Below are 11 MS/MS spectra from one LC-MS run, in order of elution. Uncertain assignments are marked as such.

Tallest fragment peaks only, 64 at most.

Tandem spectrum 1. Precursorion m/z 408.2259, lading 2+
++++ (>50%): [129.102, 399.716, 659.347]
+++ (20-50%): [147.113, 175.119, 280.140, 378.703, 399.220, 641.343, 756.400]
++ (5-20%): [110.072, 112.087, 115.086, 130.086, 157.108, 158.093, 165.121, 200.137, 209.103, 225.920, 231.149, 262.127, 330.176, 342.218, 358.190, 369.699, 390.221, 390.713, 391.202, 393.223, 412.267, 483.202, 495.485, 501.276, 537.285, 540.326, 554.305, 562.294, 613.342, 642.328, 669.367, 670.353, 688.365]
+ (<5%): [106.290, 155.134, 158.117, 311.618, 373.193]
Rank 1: RPSVNSR, probability 0.90
Fragment matches:
* 175.119 = y1
* 562.294 = y5
* 659.347 = y6
* 330.176 = y6^2
* 554.305 = b5
* 641.343 = b6
* 157.108 = y1-18
* 158.093 = y1-17
* 642.328 = y6-17
* 613.342 = a6
* 399.220 = parent-18^2
* 399.716 = parent-17^2
* 112.087 = imm(R-17)

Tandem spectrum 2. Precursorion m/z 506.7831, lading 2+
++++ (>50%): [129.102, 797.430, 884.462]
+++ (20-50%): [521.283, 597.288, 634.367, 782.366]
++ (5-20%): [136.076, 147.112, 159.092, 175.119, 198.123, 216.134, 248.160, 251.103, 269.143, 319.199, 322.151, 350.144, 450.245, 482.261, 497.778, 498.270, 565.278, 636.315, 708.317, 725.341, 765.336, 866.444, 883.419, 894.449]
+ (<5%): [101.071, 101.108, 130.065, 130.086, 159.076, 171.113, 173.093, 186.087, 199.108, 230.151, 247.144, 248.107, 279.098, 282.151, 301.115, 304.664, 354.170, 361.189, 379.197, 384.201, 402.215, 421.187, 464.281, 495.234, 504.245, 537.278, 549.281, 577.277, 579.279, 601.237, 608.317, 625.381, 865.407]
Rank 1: KSYIAQFR, probability 0.99
Fragment matches:
* 175.119 = y1
* 450.245 = y3
* 521.283 = y4
* 634.367 = y5
* 797.430 = y6
* 884.462 = y7
* 216.134 = b2
* 379.197 = b3
* 866.444 = y7-18
* 198.123 = b2-18
* 199.108 = b2-17
* 361.189 = b3-18
* 101.108 = a1
* 497.778 = parent-18^2
* 498.270 = parent-17^2
* 251.103 = int(SY)
* 101.071 = imm(Q)
* 136.076 = imm(Y)
Looks chimeric with: SKWYATGQDYATK, charge 3, m/z 506.91; its peaks: y1 147.112, y2 248.160, y3 319.199, b3 402.215, y4 482.261, b4 565.278, y5 597.288, b5 636.315, y6 725.341, y7 782.366, y8 883.419

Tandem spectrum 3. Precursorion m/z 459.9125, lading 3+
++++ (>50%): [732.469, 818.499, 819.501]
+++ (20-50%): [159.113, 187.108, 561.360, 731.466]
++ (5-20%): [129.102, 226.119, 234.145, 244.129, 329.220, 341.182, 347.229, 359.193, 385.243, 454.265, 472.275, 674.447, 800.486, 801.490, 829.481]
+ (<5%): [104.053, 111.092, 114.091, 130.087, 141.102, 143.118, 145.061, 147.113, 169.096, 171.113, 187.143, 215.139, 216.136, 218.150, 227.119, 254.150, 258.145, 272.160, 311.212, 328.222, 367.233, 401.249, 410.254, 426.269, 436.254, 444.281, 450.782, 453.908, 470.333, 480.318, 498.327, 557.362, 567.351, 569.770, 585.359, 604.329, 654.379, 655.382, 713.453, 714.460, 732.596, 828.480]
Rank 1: QSLKWMGDTLAK, probability 0.90
Fragment matches:
* 147.113 = y1
* 218.150 = y2
* 604.329 = y6
* 129.102 = y1-18
* 130.087 = y1-17
* 453.908 = parent-18^3
* 104.053 = imm(M)
Looks chimeric with: VSGLTILSK, charge 2, m/z 459.29; its peaks: b2 187.108, y2 234.145, b3 244.129, y3 347.229, y5 561.360, y6 674.447, y7 731.466, y8 818.499

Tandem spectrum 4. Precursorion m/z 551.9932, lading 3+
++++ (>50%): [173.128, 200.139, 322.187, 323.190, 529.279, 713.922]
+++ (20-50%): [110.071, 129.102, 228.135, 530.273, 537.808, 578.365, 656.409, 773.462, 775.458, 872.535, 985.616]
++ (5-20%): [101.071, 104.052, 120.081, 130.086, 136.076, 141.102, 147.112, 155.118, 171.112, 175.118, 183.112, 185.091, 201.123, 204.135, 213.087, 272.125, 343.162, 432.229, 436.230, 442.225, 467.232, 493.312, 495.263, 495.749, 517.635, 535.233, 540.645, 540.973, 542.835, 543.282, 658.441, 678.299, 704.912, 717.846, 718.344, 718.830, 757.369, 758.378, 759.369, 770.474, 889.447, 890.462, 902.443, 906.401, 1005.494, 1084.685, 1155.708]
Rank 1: NLDGVAVLVDKNRIK, probability 0.99
Fragment matches:
* 147.112 = y1
* 658.441 = y5
* 773.462 = y6
* 872.535 = y7
* 985.616 = y8
* 493.312 = y8^2
* 1084.685 = y9
* 1155.708 = y10
* 578.365 = y10^2
* 656.409 = y12^2
* 713.922 = y13^2
* 770.474 = y14^2
* 228.135 = b2
* 343.162 = b3
* 129.102 = y1-18
* 130.086 = y1-17
* 704.912 = y13-18^2
* 200.139 = a2
* 272.125 = int(DGV)

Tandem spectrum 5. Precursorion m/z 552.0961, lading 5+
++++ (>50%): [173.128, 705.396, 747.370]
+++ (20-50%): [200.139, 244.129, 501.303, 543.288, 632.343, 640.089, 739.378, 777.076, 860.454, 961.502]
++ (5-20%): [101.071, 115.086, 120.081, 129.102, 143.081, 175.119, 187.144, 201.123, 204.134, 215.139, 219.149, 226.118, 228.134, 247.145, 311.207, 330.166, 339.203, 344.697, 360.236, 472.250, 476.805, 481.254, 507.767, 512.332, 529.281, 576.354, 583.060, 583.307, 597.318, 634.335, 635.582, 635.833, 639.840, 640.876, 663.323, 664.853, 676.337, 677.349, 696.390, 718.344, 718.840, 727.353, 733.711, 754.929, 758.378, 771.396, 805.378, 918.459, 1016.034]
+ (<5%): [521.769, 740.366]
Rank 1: TVNILWEKQSNHLFKLEGSGDGKR, probability 0.90
Fragment matches:
* 175.119 = y1
* 360.236 = y3
* 676.337 = y7
* 226.118 = y7^3
* 805.378 = y8
* 918.459 = y9
* 597.318 = y11^2
* 634.335 = y17^3
* 677.349 = y18^3
* 739.378 = y19^3
* 777.076 = y20^3
* 201.123 = b2
* 173.128 = a2
* 101.071 = imm(Q)
* 120.081 = imm(F)
Looks chimeric with: AATLDMPSLGK, charge 2, m/z 552.29; its peaks: b2 143.081, y2 204.134, b3 244.129, y5 501.303, y6 632.343, y7 747.370, y8 860.454, y9 961.502

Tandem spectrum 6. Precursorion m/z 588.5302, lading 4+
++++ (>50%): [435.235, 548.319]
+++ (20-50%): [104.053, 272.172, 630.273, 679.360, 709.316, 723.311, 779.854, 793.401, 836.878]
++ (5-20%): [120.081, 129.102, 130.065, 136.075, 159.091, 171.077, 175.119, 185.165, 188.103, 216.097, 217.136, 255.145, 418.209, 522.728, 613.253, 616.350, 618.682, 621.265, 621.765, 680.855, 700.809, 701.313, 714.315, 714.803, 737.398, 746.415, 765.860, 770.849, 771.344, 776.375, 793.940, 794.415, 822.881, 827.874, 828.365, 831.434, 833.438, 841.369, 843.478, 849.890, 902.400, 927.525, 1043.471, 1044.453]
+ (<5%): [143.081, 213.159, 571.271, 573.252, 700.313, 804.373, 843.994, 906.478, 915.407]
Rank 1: NTESNGRFHTDWLNMIYPR, probability 0.99
Fragment matches:
* 175.119 = y1
* 272.172 = y2
* 435.235 = y3
* 548.319 = y4
* 679.360 = y5
* 793.401 = y6
* 906.478 = y7
* 216.097 = b2
* 1043.471 = b9
* 630.273 = b11^2
* 723.311 = b12^2
* 779.854 = b13^2
* 836.878 = b14^2
* 902.400 = b15^2
* 255.145 = y2-17
* 418.209 = y3-17
* 776.375 = y6-17
* 621.265 = b11-18^2
* 621.765 = b11-17^2
* 714.315 = b12-18^2
* 714.803 = b12-17^2
* 770.849 = b13-18^2
* 771.344 = b13-17^2
* 827.874 = b14-18^2
* 828.365 = b14-17^2
* 188.103 = a2
* 104.053 = imm(M)
* 120.081 = imm(F)
* 136.075 = imm(Y)
* 159.091 = imm(W)

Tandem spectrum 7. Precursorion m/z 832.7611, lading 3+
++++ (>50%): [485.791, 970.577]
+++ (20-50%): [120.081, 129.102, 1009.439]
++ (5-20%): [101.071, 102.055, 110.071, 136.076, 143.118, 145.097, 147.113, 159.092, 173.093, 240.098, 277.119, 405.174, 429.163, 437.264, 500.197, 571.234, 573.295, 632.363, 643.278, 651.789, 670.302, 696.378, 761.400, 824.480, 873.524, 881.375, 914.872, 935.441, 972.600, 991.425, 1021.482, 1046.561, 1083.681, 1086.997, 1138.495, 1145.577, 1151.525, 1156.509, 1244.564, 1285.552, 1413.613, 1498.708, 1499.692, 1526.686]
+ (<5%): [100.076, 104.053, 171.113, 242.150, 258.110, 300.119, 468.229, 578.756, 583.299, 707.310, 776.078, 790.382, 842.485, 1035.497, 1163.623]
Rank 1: EAFDRFDGAFEQIPPMVSAIKK, probability 0.90
Fragment matches:
* 147.113 = y1
* 873.524 = y8
* 437.264 = y8^2
* 970.577 = y9
* 485.791 = y9^2
* 881.375 = b7
* 1009.439 = b9
* 1156.509 = b10
* 578.756 = b10^2
* 1285.552 = b11
* 643.278 = b11^2
* 1413.613 = b12
* 707.310 = b12^2
* 1526.686 = b13
* 129.102 = y1-18
* 991.425 = b9-18
* 1138.495 = b10-18
* 102.055 = a1
* 173.093 = a2
* 240.098 = int(EQ-18)
* 242.150 = int(QI)
* 258.110 = int(EQ)
* 277.119 = int(FE)
* 405.174 = int(FEQ)
* 101.071 = imm(Q)
* 104.053 = imm(M)
* 120.081 = imm(F)

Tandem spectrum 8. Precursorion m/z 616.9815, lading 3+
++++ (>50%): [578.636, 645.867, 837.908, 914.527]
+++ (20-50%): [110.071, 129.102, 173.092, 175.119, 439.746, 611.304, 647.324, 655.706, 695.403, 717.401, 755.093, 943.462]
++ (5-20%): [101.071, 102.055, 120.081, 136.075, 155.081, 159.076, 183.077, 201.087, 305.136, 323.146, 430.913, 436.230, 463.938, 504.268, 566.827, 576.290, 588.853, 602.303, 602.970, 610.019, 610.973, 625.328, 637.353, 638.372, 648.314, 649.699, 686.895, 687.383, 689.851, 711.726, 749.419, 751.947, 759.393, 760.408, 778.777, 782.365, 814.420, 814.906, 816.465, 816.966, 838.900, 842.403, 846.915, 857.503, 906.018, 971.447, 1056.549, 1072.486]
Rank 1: DAQRELEETLARFDR, probability 0.90
Fragment matches:
* 175.119 = y1
* 439.746 = y7^2
* 504.268 = y8^2
* 625.328 = y10^2
* 689.851 = y11^2
* 578.636 = y14^3
* 842.403 = b7
* 971.447 = b8
* 1072.486 = b9
* 837.908 = b14^2
* 576.290 = y4-17
* 647.324 = y5-17
* 760.408 = y6-17
* 759.393 = y12-17^2
* 159.076 = a2
* 610.973 = parent-18^3
* 611.304 = parent-17^3
* 101.071 = imm(Q)
* 102.055 = imm(E)
* 120.081 = imm(F)

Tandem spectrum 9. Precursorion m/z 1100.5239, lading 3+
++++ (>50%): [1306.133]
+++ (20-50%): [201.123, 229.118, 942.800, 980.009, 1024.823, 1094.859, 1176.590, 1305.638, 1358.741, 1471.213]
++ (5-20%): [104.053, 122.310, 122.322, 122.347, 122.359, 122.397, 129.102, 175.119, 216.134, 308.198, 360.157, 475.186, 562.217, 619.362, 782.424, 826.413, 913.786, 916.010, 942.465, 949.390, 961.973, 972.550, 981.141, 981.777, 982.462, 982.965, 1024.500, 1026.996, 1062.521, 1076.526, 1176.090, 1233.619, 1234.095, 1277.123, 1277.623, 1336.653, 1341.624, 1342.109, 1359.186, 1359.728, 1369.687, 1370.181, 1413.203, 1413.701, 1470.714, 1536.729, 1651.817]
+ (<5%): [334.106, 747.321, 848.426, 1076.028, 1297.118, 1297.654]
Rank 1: DLMDSKGSDSLVEALRMDSSVNTGGDMLLSR, probability 0.90
Fragment matches:
* 175.119 = y1
* 619.362 = y5
* 848.426 = y8
* 1336.653 = y13
* 961.973 = y18^2
* 1076.028 = y20^2
* 1176.090 = y22^2
* 1233.619 = y23^2
* 1277.123 = y24^2
* 1305.638 = y25^2
* 1369.687 = y26^2
* 1413.203 = y27^2
* 1470.714 = y28^2
* 229.118 = b2
* 360.157 = b3
* 475.186 = b4
* 562.217 = b5
* 747.321 = b7
* 949.390 = b9
* 982.462 = b18^2
* 1297.118 = y25-17^2
* 201.123 = a2
* 1094.859 = parent-17^3
* 334.106 = int(MDS)
* 104.053 = imm(M)
* 982.965 = b18^2 isotope
* 1076.526 = y20^2 isotope
* 1176.590 = y22^2 isotope
* 1277.623 = y24^2 isotope
* 1306.133 = y25^2 isotope
* 1370.181 = y26^2 isotope
* 1413.701 = y27^2 isotope
* 1471.213 = y28^2 isotope

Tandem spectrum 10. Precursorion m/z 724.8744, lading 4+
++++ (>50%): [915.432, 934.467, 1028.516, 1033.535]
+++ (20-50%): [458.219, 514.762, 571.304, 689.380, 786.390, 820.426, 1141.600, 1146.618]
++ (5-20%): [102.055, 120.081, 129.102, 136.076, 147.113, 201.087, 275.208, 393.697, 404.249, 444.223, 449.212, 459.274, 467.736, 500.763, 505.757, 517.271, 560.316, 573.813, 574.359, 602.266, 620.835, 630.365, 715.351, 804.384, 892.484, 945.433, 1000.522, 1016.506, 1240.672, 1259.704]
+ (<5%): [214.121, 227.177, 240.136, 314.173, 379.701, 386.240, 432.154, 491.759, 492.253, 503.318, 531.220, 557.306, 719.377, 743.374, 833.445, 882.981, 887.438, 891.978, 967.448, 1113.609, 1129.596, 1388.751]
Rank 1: IAREIEKTLQPWMSVFYDETGAVGR, probability 0.60 / something else, probability 0.40
Fragment matches:
* 560.316 = y6
* 804.384 = y8
* 967.448 = y9
* 891.978 = b15^2
* 833.445 = b14-18^2
* 882.981 = b15-18^2
* 102.055 = imm(E)
* 120.081 = imm(F)
* 136.076 = imm(Y)
* 892.484 = b15^2 isotope

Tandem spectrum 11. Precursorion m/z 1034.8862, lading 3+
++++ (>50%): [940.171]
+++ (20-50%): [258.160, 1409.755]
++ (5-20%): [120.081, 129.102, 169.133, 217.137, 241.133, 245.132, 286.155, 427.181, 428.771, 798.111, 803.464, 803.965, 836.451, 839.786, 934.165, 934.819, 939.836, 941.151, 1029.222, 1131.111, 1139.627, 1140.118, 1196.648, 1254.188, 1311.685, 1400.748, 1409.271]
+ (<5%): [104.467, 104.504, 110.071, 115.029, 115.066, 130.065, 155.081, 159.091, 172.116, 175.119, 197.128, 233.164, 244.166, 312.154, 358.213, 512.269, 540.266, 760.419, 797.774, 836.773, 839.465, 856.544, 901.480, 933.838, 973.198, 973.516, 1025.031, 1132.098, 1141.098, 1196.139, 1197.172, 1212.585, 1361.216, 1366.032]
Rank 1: WVPVDDLPELAFDHRDIIDLALERVR, probability 0.60 / something else, probability 0.40
Fragment matches:
* 175.119 = y1
* 856.544 = y7
* 428.771 = y7^2
* 803.464 = y13^2
* 1139.627 = y19^2
* 1196.139 = y20^2
* 1409.271 = y24^2
* 939.836 = y24^3
* 286.155 = b2
* 1131.111 = y19-17^2
* 1400.748 = y24-17^2
* 258.160 = a2
* 1029.222 = parent-17^3
* 312.154 = int(PVD)
* 427.181 = int(PVDD)
* 540.266 = int(PVDDL)
* 110.071 = imm(H)
* 120.081 = imm(F)
* 159.091 = imm(W)
* 803.965 = y13^2 isotope
* 1196.648 = y20^2 isotope

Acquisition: The sample material stems from Akkermansia muciniphila ATCC BAA-835. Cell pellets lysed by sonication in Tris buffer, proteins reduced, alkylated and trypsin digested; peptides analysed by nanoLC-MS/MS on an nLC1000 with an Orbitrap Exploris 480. Experimental condition: strain: MucT (ATCC BAA-835); material: cells; medium: basal medium; treatment: vehicle control; time: 21 h. The peptides come from proteins digested with trypsin. How were the spectra acquired? On Orbitrap Exploris 480, using HCD.